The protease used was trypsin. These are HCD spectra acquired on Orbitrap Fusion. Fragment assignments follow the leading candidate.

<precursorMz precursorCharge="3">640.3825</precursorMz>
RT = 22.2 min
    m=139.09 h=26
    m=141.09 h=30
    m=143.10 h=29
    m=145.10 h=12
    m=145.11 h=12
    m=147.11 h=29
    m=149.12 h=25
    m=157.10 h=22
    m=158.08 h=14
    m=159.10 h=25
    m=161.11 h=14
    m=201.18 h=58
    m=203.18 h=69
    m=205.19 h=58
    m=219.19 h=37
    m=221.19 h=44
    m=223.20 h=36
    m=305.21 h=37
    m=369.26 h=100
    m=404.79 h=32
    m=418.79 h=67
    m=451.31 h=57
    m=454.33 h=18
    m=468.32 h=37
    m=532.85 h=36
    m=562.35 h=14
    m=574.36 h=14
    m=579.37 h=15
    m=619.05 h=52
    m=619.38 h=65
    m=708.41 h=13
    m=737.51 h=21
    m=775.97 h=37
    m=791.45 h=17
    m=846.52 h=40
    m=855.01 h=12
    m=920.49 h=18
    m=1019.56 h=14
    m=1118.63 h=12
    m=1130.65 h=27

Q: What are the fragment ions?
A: 451.31 [y1], 579.37 [y2], 708.41 [y3], 737.51 [b1], 369.26 [b1(2+)], 418.79 [b2(2+)], 468.32 [b3(2+)], 532.85 [b4(2+)], 562.35 [y2-NH3], 791.45 [y4-CH4SO], 920.49 [y5-CH4SO], 1019.56 [y6-CH4SO], 1118.63 [y7-CH4SO], 619.05 [prec-CH4SO(3+)], 305.21 [whole tag], 619.38 [prec-CH4SO(3+) isotope]

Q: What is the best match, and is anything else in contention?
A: [+304.2054]-K[+304.2054]VVEM[+15.9949]EQK[+304.2054]
Chance of being right: 99%

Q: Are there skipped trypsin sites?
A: Missed after K1; count 1.